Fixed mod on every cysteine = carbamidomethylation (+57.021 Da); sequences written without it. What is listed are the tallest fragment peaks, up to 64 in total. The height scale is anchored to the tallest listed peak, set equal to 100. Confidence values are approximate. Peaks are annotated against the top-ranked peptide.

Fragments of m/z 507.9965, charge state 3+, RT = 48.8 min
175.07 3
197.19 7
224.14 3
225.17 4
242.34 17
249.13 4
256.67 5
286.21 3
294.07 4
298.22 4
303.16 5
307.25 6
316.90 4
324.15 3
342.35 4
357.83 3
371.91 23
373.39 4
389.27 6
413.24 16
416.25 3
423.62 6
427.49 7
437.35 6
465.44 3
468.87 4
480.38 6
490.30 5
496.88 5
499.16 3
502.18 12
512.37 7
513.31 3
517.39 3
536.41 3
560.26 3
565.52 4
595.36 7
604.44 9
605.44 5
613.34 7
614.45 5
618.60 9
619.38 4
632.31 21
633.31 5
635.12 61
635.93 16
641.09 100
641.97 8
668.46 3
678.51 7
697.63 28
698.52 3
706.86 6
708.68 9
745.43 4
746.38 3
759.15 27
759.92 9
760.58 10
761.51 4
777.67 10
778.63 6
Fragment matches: 242.34 b2, 502.18 p-H2O³⁺, 517.39 y4, 565.52 b5, 632.31 y5, 633.31 y5 isotope, 641.09 y11²⁺, 678.51 b6, 697.63 y12²⁺, 745.43 y6, 760.58 b7-NH3, 761.51 b7-NH3 isotope, 777.67 b7, 778.63 b7 isotope
Ranking: {"KLPLILVIN[Deamidated]KVDR": 0.98}
Mods: deamidation on N9
Chemical formula: C71H128N18O18
Calculated mass: 1520.9654 Da
Intensity explained: 39%
Backbone bonds with an ion: 7 of 12
From protein: Large ribosomal subunit assembly factor BipA (bipA, U1FAX6)
Protein's organism: Cutibacterium granulosum
Order taken from the database: P3-I5, K10-R13

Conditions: The sample originates from Cutibacterium granulosum DSM 20700. Cleaved with trypsin. Instrument and fragmentation method: Orbitrap Fusion Lumos, CID. The fragment scans are low resolution (about ±0.5 m/z).